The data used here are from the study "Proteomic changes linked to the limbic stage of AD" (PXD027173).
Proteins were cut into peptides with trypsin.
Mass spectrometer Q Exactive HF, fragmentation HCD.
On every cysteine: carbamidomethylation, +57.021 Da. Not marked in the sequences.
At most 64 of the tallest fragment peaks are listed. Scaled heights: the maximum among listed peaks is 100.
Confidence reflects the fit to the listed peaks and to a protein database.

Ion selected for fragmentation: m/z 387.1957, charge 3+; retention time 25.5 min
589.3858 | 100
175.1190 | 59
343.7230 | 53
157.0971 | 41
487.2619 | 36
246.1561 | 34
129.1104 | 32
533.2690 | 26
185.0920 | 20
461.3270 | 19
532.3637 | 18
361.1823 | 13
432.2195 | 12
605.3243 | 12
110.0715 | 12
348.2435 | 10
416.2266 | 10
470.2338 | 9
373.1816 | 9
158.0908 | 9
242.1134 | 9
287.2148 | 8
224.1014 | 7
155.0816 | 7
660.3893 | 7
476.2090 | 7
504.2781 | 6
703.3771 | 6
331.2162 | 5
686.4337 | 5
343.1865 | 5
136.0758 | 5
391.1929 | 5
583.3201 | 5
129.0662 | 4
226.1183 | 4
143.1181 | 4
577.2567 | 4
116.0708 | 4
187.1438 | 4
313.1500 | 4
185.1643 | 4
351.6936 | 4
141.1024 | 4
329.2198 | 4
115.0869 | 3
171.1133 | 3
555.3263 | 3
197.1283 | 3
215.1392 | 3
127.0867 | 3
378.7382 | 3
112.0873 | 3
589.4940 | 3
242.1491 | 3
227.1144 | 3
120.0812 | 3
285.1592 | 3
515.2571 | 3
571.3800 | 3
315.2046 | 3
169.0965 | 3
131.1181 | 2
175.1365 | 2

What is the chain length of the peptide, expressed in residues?
Residues: 10.

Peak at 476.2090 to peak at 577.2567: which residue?
Taking the difference yields 101.0477, in agreement with threonine (T), residue mass 101.0477.

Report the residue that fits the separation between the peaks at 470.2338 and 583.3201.
Difference 113.0863, in line with leucine or isoleucine (L/I) (residue mass 113.0841).

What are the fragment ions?
immonium R-NH3 = 112.0873 | y1-NH3+ = 158.0908 | y1+ = 175.1190 | b2-NH3+ = 227.1144 | y3+ = 361.1823 | b3+ = 373.1816 | b7-H2O++ = 391.1929 | b4+ = 470.2338 | y4+ = 476.2090 | a5+ = 555.3263 | y5+ = 577.2567 | b5+ = 583.3201

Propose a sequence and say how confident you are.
{"SREPLTDADR": "firm, 99%"}

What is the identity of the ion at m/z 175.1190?
The peak at m/z 175.1190 is the ion y1+, which here means the last residue (R), charge 1+.

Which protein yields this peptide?
Immunoglobulin-like domain-containing receptor 2 (ILDR2, Q71H61), residues 484 to 493.